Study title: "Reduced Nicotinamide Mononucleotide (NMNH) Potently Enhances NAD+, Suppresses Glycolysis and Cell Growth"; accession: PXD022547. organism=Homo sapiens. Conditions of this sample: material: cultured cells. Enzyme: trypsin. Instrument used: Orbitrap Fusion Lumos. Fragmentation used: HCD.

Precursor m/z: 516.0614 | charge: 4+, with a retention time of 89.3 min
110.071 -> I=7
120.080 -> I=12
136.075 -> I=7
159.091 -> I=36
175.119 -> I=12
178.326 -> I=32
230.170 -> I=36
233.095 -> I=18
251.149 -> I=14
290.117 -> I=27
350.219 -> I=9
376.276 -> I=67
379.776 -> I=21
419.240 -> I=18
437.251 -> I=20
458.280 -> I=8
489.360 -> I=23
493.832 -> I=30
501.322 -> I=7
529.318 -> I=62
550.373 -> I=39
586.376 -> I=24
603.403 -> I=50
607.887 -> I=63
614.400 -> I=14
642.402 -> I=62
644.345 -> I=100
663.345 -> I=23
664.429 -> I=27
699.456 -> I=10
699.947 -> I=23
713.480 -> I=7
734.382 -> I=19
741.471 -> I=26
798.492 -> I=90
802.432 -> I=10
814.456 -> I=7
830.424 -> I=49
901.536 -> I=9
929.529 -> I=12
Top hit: HLVSPEALDLLDK[TMT6plex]LLR
ID confidence: 0.99
Next best: -
Molecular formula: C91[13C]4H162N23[15N]O26; Calculated mass: 2060.2197 Da; Mass error: -1.5 ppm; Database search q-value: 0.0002; Taxon: Homo sapiens; Measured neutral mass: 2060.216 Da
Assigned peaks: y1 = 175.119, y4++ = 379.776, y6++ = 493.832, y7++ = 550.373, y8++ = 607.887, y9++ = 664.429, y10++ = 699.947, b2 = 251.149, b3 = 350.219, b4 = 437.251, b6 = 663.345, b7 = 734.382, b4-H2O = 419.240, int(LDK[TMT6plex]) = 586.376, int(LLDK[TMT6plex]) = 699.456, H immonium = 110.071, intact tag = 230.170